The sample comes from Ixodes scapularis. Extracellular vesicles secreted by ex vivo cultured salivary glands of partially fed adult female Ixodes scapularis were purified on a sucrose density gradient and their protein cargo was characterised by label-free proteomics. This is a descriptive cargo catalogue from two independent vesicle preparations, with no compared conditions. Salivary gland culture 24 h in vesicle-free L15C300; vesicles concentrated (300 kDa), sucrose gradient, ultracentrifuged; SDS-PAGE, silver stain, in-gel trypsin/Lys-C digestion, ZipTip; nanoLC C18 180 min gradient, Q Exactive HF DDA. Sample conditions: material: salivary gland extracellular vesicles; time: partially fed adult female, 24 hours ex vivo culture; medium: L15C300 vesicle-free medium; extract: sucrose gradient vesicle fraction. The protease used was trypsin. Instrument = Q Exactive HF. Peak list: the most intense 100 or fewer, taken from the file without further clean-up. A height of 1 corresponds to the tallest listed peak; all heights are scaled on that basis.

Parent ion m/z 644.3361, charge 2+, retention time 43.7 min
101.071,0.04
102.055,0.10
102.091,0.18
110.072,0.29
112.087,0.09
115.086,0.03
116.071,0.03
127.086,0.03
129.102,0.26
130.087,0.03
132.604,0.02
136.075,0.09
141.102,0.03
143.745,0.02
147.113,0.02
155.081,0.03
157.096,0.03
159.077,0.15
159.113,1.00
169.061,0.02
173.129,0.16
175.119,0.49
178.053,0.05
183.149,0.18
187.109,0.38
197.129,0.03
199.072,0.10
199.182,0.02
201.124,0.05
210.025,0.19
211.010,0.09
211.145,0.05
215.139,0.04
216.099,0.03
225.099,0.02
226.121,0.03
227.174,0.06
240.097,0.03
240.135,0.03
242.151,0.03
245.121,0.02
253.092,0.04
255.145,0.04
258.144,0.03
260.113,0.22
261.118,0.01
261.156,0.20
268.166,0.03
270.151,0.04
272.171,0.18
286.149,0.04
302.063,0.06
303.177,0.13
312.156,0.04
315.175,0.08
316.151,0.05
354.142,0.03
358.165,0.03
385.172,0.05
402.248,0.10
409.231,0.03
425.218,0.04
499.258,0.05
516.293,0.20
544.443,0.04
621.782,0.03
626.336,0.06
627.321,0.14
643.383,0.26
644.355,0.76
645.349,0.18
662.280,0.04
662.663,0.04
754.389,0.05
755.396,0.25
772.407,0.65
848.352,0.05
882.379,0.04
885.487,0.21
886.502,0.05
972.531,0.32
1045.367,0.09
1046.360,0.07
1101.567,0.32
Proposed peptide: SVESLQQNVQR
ID confidence: 99%
Modified residues: none | Calculated monoisotopic mass: 1286.6579 Da | Precursor mass error: -0.2 ppm | Matched intensity: 46% | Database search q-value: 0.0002 | Protein: 60S ribosomal protein L13 (IscW_ISCW023068, B7QLY1) | Location: 106-116 | Species: Ixodes scapularis | Residues whose order the peaks leave open: S1-V2
Peak assignments: 101.071 immonium Q, 102.055 immonium E, 112.087 immonium R-NH3, 159.113 a2, 173.129 SL-CO internal, 175.119 y1, 187.109 b2, 201.124 SL internal, 242.151 LQ internal, 286.149 y2-NH3, 303.177 y2, 316.151 b3, 385.172 b4-H2O, 402.248 y3, 499.258 y4-NH3, 516.293 y4, 627.321 y5-NH3, 772.407 y6, 885.487 y7, 972.531 y8, 1101.567 y9